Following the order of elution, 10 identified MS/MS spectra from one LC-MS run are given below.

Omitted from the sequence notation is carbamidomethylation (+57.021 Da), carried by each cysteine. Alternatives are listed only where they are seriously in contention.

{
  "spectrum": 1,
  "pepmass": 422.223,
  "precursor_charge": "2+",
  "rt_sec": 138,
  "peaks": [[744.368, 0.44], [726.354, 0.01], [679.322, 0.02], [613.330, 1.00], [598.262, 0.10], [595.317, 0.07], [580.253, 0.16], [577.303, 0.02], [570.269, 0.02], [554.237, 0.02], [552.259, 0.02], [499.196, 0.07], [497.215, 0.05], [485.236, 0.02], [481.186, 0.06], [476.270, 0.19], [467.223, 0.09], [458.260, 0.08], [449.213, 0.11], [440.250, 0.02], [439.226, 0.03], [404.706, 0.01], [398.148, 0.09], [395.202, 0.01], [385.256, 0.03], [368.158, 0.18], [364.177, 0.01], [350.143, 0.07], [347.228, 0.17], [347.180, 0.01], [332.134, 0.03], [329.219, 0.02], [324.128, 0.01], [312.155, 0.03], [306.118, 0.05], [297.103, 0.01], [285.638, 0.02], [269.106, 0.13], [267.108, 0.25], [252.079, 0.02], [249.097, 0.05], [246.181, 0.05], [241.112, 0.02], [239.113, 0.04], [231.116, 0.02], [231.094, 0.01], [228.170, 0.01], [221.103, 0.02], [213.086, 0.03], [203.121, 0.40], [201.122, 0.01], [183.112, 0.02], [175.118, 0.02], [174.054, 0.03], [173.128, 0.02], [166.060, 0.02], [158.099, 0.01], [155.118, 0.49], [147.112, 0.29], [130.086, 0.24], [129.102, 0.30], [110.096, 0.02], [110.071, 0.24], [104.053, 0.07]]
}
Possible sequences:
  VMHETVK (confident)
Ion assignments:
- y1, 147.112
- y2, 246.181
- y3, 347.228
- y4, 476.270
- y5, 613.330
- y6, 744.368
- b2, 231.116
- b4, 497.215
- b5, 598.262
- y1-H2O, 129.102
- y1-NH3, 130.086
- y2-H2O, 228.170
- y3-H2O, 329.219
- y4-H2O, 458.260
- y5-H2O, 595.317
- y6-H2O, 726.354
- y6-NH3 2+, 364.177
- b5-H2O, 580.253
- b6-H2O, 679.322
- a2, 203.121
- a5, 570.269
- TV-CO internal, 173.128
- TV-H2O internal, 183.112
- TV internal, 201.122
- HE-CO internal, 239.113
- MH-CO internal, 241.112
- HE-H2O internal, 249.097
- HE internal, 267.108
- MH internal, 269.106
- HET-H2O internal, 350.143
- HET internal, 368.158
- MHE internal, 398.148
- HETV internal, 467.223
- MHET internal, 499.196
- Imm-M, 104.053
- Imm-H, 110.071

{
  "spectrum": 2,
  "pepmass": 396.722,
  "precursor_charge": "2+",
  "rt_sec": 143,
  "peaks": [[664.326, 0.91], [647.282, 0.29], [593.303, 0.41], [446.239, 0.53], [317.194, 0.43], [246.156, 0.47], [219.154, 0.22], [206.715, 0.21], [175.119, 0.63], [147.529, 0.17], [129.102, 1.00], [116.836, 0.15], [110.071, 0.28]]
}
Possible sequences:
  KAFAEAR (confident)
Ion assignments:
- y1, 175.119
- y2, 246.156
- y4, 446.239
- y5, 593.303

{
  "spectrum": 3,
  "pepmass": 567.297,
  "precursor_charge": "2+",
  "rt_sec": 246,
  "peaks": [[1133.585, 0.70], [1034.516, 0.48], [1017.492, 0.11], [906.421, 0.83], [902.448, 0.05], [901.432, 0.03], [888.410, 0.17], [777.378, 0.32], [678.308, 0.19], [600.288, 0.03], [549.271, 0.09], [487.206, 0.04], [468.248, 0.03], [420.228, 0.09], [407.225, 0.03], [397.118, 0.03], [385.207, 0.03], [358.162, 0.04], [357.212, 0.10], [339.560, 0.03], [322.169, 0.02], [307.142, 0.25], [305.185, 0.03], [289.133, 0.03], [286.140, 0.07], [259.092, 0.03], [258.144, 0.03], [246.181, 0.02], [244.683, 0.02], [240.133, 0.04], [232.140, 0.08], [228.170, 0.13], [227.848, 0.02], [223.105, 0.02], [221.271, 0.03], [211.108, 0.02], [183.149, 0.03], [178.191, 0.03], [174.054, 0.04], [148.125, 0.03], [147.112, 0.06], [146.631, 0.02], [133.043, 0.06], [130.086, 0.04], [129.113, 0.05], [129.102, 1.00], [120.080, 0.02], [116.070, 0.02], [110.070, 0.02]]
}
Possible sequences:
  VKEVEELCK (confident)
Ion assignments:
- y1, 147.112
- y2, 307.142
- y3, 420.228
- y4, 549.271
- y5, 678.308
- y6, 777.378
- y7, 906.421
- y8, 1034.516
- b2, 228.170
- b3, 357.212
- y1-H2O, 129.102
- y1-NH3, 130.086
- y2-H2O, 289.133
- y7-H2O, 888.410
- y8-NH3, 1017.492
- p, 1133.585
- KE-H2O internal, 240.133
- KE internal, 258.144
- EE internal, 259.092
- EVE internal, 358.162
- EVEE internal, 487.206
- Imm-C(cam), 133.043

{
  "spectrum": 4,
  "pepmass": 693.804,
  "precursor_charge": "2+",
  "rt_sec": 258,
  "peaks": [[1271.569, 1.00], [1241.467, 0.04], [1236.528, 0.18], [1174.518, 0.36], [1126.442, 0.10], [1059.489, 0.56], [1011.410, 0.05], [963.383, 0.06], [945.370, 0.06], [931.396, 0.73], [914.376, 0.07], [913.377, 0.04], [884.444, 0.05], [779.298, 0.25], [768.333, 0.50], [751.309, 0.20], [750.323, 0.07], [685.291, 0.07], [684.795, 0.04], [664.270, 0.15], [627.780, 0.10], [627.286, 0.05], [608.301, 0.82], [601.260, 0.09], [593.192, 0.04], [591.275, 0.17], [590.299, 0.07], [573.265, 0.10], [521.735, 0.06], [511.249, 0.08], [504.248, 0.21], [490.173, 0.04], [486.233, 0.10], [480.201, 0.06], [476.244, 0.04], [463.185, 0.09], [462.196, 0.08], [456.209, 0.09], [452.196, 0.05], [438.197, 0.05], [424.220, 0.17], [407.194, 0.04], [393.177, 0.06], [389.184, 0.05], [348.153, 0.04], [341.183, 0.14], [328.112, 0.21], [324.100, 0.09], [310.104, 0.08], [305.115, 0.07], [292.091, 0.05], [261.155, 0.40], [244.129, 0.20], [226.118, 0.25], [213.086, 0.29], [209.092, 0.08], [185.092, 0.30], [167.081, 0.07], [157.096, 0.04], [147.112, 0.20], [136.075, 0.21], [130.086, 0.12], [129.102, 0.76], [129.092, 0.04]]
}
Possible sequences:
  DPDKYCPSYNK (confident)
Ion assignments:
- y1, 147.112
- y2, 261.155
- y3, 424.220
- y4, 511.249
- y5, 608.301
- y6, 768.333
- y7, 931.396
- y8, 1059.489
- y9, 1174.518
- y10, 1271.569
- b2, 213.086
- b3, 328.112
- b4, 456.209
- b6, 779.298
- b8, 963.383
- b9, 1126.442
- y1-H2O, 129.102
- y1-NH3, 130.086
- y2-NH3, 244.129
- y3-NH3, 407.194
- y5-NH3, 591.275
- y6-H2O, 750.323
- y6-NH3, 751.309
- y7-H2O, 913.377
- y7-NH3, 914.376
- y8-NH3 2+, 521.735
- y10-H2O 2+, 627.286
- y10-NH3 2+, 627.780
- b3-H2O, 310.104
- b4-H2O, 438.197
- b5-H2O, 601.260
- b8-H2O, 945.370
- a2, 185.092
- p-H2O 2+, 684.795
- p-NH3 2+, 685.291
- YC internal, 324.100
- PDK internal, 341.183
- PSY internal, 348.153
- KYC internal, 452.196
- PSYN internal, 462.196
- PDKYC internal, 664.270
- Imm-Y, 136.075

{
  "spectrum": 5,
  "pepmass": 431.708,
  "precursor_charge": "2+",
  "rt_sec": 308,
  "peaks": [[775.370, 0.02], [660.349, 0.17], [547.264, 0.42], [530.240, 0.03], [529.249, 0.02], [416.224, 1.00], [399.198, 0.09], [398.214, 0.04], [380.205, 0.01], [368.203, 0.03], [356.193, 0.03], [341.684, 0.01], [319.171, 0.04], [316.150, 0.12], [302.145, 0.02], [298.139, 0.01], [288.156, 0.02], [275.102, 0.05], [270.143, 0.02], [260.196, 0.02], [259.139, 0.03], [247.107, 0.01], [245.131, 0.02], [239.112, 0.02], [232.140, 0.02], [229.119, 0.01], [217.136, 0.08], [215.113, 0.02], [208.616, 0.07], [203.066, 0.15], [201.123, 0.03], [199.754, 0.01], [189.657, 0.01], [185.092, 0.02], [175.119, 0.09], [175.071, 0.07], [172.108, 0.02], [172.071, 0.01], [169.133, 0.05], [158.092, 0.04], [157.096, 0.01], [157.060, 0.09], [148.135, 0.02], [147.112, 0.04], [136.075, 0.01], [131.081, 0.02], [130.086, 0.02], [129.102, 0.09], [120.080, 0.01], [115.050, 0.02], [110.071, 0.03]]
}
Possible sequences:
  SDIMPSGR (confident)
Ion assignments:
- y1, 175.119
- y2, 232.140
- y3, 319.171
- y4, 416.224
- y4 2+, 208.616
- y5, 547.264
- y6, 660.349
- y7, 775.370
- b2, 203.066
- b3, 316.150
- y1-NH3, 158.092
- y2-NH3, 215.113
- y3-NH3, 302.145
- y4-H2O, 398.214
- y4-NH3, 399.198
- y5-H2O, 529.249
- y5-NH3, 530.240
- b3-H2O, 298.139
- a2, 175.071
- a3, 288.156
- PS-CO internal, 157.096
- PS internal, 185.092
- DI-CO internal, 201.123
- IM-CO internal, 217.136
- DI internal, 229.119
- IM internal, 245.131

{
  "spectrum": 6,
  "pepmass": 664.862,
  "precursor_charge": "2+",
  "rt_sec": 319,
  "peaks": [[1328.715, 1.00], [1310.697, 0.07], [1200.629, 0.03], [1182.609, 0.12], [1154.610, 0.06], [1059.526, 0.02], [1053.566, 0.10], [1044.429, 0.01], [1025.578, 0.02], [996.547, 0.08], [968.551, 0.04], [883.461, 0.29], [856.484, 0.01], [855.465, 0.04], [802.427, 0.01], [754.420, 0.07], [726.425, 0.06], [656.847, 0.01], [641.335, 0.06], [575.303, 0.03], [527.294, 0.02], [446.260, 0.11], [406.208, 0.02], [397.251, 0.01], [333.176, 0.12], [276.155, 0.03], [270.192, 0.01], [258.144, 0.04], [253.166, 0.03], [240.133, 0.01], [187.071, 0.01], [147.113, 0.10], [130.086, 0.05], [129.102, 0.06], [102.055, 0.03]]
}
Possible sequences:
  LRQENIELGEK (confident)
Ion assignments:
- y1, 147.113
- y2, 276.155
- y3, 333.176
- y4, 446.260
- y5, 575.303
- y7, 802.427
- y9, 1059.526
- b2, 270.192
- b4, 527.294
- b5, 641.335
- b6, 754.420
- b7, 883.461
- b8, 996.547
- b9, 1053.566
- b10, 1182.609
- y1-H2O, 129.102
- y1-NH3, 130.086
- y2-H2O, 258.144
- b2-NH3, 253.166
- a6, 726.425
- a7, 855.465
- a8, 968.551
- a9, 1025.578
- a10, 1154.610
- p, 1328.715
- GE internal, 187.071
- Imm-E, 102.055

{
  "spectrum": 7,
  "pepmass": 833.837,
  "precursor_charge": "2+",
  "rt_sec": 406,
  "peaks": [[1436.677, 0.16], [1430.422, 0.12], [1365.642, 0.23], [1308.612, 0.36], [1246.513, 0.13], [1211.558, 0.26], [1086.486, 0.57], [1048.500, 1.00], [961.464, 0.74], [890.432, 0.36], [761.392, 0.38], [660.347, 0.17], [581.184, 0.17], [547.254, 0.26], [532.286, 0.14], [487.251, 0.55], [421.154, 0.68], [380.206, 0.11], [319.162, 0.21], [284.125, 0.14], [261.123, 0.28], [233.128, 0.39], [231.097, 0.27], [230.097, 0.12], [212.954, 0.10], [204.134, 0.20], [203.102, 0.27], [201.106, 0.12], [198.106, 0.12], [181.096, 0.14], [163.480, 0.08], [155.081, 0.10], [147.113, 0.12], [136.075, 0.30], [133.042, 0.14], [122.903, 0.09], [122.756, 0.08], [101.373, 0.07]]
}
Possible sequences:
  CPYCPMEQNPADGK (fairly confident)
Ion assignments:
- y1, 147.113
- y2, 204.134
- y3, 319.162
- y5, 487.251
- y10, 1086.486
- y11, 1246.513
- b3, 421.154
- b4, 581.184
- a1, 133.042
- a2, 230.097
- PAD internal, 284.125
- Imm-Y, 136.075

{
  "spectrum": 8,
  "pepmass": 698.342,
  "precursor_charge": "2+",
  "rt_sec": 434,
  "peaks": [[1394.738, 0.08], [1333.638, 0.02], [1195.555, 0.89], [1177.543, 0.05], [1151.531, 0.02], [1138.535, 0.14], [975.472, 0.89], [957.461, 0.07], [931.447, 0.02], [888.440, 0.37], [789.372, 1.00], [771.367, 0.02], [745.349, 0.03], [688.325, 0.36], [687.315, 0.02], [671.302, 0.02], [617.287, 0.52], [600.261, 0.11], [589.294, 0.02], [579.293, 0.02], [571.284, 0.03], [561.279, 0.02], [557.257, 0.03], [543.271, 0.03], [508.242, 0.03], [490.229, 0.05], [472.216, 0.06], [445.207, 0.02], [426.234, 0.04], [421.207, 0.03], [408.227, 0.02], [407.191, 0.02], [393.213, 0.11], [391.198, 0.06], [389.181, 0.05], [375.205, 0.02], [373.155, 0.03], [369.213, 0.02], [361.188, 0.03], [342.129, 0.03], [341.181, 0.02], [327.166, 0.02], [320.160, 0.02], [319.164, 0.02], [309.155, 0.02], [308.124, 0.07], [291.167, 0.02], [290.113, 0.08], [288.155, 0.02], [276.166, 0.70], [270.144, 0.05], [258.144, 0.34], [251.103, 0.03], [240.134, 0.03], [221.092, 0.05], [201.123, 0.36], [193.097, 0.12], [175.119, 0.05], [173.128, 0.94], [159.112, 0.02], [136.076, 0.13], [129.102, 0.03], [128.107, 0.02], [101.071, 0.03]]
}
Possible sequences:
  TVGYTVTGPEDTR (confident)
Ion assignments:
- y1, 175.119
- y2, 276.166
- y5, 617.287
- y9, 975.472
- y10, 1138.535
- y11, 1195.555
- b2, 201.123
- b3, 258.144
- b4, 421.207
- y5-NH3, 600.261
- y9-H2O, 957.461
- y11-H2O, 1177.543
- b3-H2O, 240.134
- a2, 173.128
- a4, 393.213
- GY-CO internal, 193.097
- GY internal, 221.092
- VGY internal, 320.160
- PED internal, 342.129
- Imm-Y, 136.076

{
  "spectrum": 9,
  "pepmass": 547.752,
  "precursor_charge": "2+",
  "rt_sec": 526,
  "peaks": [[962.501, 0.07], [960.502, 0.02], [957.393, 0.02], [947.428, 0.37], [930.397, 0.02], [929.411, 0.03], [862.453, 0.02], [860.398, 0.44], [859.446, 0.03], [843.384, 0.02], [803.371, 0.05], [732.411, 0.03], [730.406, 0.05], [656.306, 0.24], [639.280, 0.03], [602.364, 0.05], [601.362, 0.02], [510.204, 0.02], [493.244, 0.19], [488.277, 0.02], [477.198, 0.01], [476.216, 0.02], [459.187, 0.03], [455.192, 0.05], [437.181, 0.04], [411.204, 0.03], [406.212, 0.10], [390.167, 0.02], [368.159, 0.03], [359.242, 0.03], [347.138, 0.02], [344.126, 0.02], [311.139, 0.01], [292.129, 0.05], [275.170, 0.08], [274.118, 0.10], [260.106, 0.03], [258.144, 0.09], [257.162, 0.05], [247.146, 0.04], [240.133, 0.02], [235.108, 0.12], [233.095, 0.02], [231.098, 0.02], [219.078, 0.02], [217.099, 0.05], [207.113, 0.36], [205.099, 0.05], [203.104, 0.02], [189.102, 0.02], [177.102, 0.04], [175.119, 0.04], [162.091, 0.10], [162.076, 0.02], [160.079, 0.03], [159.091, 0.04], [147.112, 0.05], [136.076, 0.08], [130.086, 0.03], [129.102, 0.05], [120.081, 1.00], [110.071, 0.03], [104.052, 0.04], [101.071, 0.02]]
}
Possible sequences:
  FSGFYSMQK (confident)
Ion assignments:
- y1, 147.112
- y2, 275.170
- y3, 406.212
- y4, 493.244
- y5, 656.306
- y6, 803.371
- y7, 860.398
- y8, 947.428
- b2, 235.108
- b3, 292.129
- y1-H2O, 129.102
- y1-NH3, 130.086
- y2-H2O, 257.162
- y2-NH3, 258.144
- y4-NH3, 476.216
- y5-NH3, 639.280
- y8-H2O, 929.411
- b2-H2O, 217.099
- b3-H2O, 274.118
- a2, 207.113
- GF-CO internal, 177.102
- GF internal, 205.099
- SM internal, 219.078
- MQ internal, 260.106
- FY internal, 311.139
- SMQ internal, 347.138
- GFY internal, 368.159
- SGFY internal, 455.192
- YSMQ internal, 510.204
- Imm-Q, 101.071
- Imm-M, 104.052
- Imm-F, 120.081
- Imm-Y, 136.076

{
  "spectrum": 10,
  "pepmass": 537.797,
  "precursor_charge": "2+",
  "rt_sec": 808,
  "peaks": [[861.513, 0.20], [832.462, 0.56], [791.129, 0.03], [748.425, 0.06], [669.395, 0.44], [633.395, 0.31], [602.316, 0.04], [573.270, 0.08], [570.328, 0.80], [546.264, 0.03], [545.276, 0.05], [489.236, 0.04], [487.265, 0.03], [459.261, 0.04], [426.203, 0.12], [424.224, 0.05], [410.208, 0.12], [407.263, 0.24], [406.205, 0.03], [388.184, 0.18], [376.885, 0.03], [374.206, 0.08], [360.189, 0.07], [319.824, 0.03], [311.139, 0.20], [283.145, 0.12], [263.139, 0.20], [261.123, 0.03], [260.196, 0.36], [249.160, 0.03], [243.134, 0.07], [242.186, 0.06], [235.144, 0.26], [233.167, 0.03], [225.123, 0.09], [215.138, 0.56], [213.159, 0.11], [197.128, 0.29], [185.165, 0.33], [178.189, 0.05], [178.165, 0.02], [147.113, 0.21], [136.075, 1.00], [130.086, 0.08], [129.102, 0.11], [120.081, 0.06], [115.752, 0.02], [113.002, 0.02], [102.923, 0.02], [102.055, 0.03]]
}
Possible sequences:
  ELYVYFLK (confident)
Ion assignments:
- y1, 147.113
- y2, 260.196
- y3, 407.263
- y4, 570.328
- y5, 669.395
- y6, 832.462
- b2, 243.134
- y1-H2O, 129.102
- y1-NH3, 130.086
- y2-H2O, 242.186
- b2-H2O, 225.123
- b3-H2O, 388.184
- a1, 102.055
- a2, 215.138
- YV-CO internal, 235.144
- YV internal, 263.139
- YF-CO internal, 283.145
- YF internal, 311.139
- VYF internal, 410.208
- YFL internal, 424.224
- YVY internal, 426.203
- YVYF internal, 573.270
- Imm-F, 120.081
- Imm-Y, 136.075

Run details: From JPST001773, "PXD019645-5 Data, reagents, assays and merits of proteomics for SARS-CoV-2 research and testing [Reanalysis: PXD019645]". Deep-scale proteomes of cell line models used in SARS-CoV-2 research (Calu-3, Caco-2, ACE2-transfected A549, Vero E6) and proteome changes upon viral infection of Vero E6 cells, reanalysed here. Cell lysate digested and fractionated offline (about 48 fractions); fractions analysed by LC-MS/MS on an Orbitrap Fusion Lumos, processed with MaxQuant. The sample was digested using trypsin. The instrument was Orbitrap Fusion Lumos.